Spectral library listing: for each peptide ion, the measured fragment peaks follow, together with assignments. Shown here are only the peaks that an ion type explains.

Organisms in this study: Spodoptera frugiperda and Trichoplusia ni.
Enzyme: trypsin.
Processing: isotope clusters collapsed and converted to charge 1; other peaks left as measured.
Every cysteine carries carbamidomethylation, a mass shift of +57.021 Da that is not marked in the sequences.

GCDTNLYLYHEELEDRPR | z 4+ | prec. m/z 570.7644
* 136.076 -> 136 (immonium Y);
* 189.086 -> 39 (internal DT-CO);
* 190.065 -> 37 (a2);
* 199.072 -> 31 (internal DT-H2O);
* 200.140 -> 44 (internal NL-CO);
* 214.640 -> 32 (y3++);
* 216.098 -> 37 (internal TN);
* 217.082 -> 44 (internal DT);
* 218.059 -> 104 (b2);
* 228.134 -> 27 (internal NL);
* 272.174 -> 31 (y2);
* 313.114 -> 41 (internal DTN-H2O);
* 331.126 -> 82 (internal DTN);
* 393.220 -> 36 (y6++);
* 428.273 -> 80 (y3);
* 448.547 -> 27 (y10+++);
* 486.244 -> 88 (y11+++);
* 522.256 -> 39 (y8++);
* 540.601 -> 38 (y12+++);
* 590.786 -> 212 (y9++);
* 801.879 -> 57 (y12-NH3++);
* 915.443 -> 35 (y14-NH3++);
* 923.954 -> 134 (y14++);
* 1343.628 -> 608 (y10);
* 1456.718 -> 808 (y11);
* 1619.782 -> 999 (y12);
* 1732.868 -> 535 (y13)
Probability correct: 0.99

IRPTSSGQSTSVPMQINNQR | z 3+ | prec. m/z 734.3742
* 201.104 -> 17 (internal PM-CO);
* 229.100 -> 25 (internal PM);
* 253.166 -> 19 (b2-NH3);
* 270.192 -> 20 (b2);
* 357.157 -> 28 (internal PMQ);
* 414.220 -> 24 (b8++);
* 417.225 -> 18 (y3);
* 531.266 -> 55 (y4);
* 542.773 -> 52 (b11-H2O++);
* 644.348 -> 27 (y5);
* 699.378 -> 21 (b7);
* 772.406 -> 129 (y6);
* 827.435 -> 89 (b8);
* 903.451 -> 52 (y7);
* 914.471 -> 46 (b9);
* 983.482 -> 24 (y8-NH3);
* 1000.500 -> 999 (y8);
* 1084.539 -> 193 (b11-H2O);
* 1102.543 -> 52 (b11);
* 1173.624 -> 115 (a12);
* 1201.618 -> 86 (b12)
Probability correct: 0.99

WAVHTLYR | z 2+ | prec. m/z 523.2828
* 136.076 -> 37 (immonium Y);
* 158.095 -> 31 (y1-NH3);
* 159.092 -> 214 (immonium W);
* 171.112 -> 21 (internal AV);
* 175.119 -> 113 (y1);
* 209.141 -> 23 (internal VH-CO);
* 230.129 -> 149 (a2);
* 237.134 -> 42 (internal VH);
* 258.124 -> 260 (b2);
* 321.155 -> 27 (y2-NH3);
* 338.183 -> 70 (y2);
* 357.196 -> 23 (b3);
* 385.718 -> 142 (y6-H2O++);
* 394.722 -> 146 (y6++);
* 421.239 -> 26 (y7-H2O++);
* 430.244 -> 112 (y7++);
* 451.268 -> 105 (y3);
* 514.280 -> 26 (parent-H2O++);
* 552.314 -> 460 (y4);
* 671.365 -> 153 (y5-H2O);
* 689.374 -> 999 (y5);
* 788.446 -> 407 (y6);
* 859.476 -> 292 (y7)
Probability correct: 0.99

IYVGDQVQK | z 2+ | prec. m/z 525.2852
* 129.103 -> 42 (y1-H2O);
* 130.086 -> 16 (y1-NH3);
* 136.076 -> 352 (immonium Y);
* 147.113 -> 30 (y1);
* 235.144 -> 76 (internal YV-CO);
* 244.093 -> 14 (internal DQ);
* 249.160 -> 642 (a2);
* 257.161 -> 43 (y2-H2O);
* 258.143 -> 47 (y2-NH3);
* 263.139 -> 25 (internal YV);
* 275.172 -> 89 (y2);
* 277.155 -> 320 (b2);
* 301.115 -> 64 (internal GDQ);
* 374.240 -> 62 (y3);
* 400.184 -> 103 (internal VGDQ);
* 502.301 -> 67 (y4);
* 617.326 -> 46 (y5);
* 674.348 -> 542 (y6);
* 756.385 -> 25 (y7-NH3);
* 773.416 -> 999 (y7);
* 936.480 -> 383 (y8)
Probability correct: 0.99

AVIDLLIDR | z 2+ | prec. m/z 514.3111
* 143.118 -> 502 (a2);
* 171.113 -> 329 (b2);
* 175.118 -> 132 (y1);
* 201.124 -> 37 (internal ID-CO);
* 229.119 -> 78 (internal ID);
* 290.147 -> 24 (y2);
* 328.188 -> 29 (internal VID);
* 342.203 -> 110 (internal IDL);
* 399.225 -> 36 (b4);
* 403.230 -> 215 (y3);
* 455.284 -> 31 (internal IDLL);
* 516.315 -> 269 (y4);
* 629.398 -> 396 (y5);
* 744.426 -> 976 (y6);
* 857.510 -> 999 (y7)
Probability correct: 0.99